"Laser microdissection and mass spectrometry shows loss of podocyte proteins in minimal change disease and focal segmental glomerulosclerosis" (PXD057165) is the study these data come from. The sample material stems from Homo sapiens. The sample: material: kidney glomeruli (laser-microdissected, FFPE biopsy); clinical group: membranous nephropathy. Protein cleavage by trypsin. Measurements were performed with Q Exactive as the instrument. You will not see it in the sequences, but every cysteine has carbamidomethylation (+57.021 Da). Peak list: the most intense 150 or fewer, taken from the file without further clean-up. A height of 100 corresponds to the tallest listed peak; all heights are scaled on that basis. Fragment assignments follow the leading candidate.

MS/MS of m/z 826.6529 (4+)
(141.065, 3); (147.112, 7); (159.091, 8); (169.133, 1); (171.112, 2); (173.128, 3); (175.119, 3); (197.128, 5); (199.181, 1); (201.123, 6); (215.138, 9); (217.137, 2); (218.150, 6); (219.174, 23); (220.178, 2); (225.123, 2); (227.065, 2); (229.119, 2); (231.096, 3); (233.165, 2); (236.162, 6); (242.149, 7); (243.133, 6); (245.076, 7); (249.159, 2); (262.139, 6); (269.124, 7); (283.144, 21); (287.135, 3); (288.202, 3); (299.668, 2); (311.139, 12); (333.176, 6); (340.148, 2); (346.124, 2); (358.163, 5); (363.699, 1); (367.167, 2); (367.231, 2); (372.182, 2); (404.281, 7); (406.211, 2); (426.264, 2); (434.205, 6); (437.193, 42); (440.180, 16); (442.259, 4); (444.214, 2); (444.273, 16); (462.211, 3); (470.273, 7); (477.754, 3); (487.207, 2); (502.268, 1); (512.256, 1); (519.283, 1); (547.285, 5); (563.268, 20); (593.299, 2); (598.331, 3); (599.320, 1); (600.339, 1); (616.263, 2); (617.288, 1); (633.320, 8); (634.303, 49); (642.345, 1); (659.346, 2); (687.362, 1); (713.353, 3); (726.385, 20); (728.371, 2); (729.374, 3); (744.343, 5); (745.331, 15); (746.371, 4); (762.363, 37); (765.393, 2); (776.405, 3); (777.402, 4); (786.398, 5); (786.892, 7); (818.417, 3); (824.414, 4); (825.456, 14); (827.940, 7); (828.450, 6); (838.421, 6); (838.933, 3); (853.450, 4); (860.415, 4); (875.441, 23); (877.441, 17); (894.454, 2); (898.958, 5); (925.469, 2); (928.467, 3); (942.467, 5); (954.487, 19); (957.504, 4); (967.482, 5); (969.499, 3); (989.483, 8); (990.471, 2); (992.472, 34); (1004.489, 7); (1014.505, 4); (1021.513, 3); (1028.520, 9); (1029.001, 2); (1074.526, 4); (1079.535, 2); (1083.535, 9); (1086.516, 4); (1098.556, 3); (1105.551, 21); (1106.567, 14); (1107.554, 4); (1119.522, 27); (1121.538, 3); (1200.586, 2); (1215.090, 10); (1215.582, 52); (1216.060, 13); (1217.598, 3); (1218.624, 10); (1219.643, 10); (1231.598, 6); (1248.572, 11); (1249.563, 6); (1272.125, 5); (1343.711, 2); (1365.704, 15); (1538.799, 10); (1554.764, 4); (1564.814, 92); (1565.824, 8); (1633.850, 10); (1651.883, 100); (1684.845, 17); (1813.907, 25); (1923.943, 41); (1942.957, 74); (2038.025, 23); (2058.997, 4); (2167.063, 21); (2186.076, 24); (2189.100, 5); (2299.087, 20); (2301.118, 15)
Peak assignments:
  147.112 y(1)
  201.123 y(2)-NH3
  218.150 y(2)
  299.668 b(5)²⁺
  333.176 y(3)
  340.148 int VEE-H2O
  346.124 int TED
  358.163 int VEE
  363.699 b(6)²⁺
  444.214 y(4)-H2O
  462.211 y(4)
  470.273 b(4)
  477.754 b(8)²⁺
  563.268 y(5)
  598.331 b(5)
  616.263 y(11)-NH3²⁺
  617.288 y(6)-NH3
  634.303 y(6)
  713.353 b(12)-H2O²⁺
  726.385 b(6)
  744.343 y(7)-H2O
  745.331 y(7)-NH3
  762.363 y(7)
  777.402 b(13)-H2O²⁺
  786.398 b(13)²⁺
  875.441 y(8)
  898.958 b(15)-NH3²⁺
  954.487 b(8)
  1004.489 y(9)
  1028.520 b(17)²⁺
  1083.535 b(9)
  1119.522 y(10)
  1215.090 b(20)²⁺
  1248.572 y(11)
  1554.764 b(13)-NH3
  1684.845 b(14)
  1813.907 b(15)
  1942.957 b(16)
  2038.025 b(17)-H2O
  2167.063 b(18)-H2O
Ranking:
1) RALEQQVEEMKTQLEELEDELQATEDAK [0.99]
PTMs: none
Calculated monoisotopic mass: 3302.5824 Da
Precursor error: +0.0 ppm
Intensity explained: 34%
Backbone bonds with an ion: 20 of 27
Species: Homo sapiens
Precursor neutral mass: 3302.582 Da
Residues whose order the peaks leave open: R1-E4, V7-E8, M10-Q13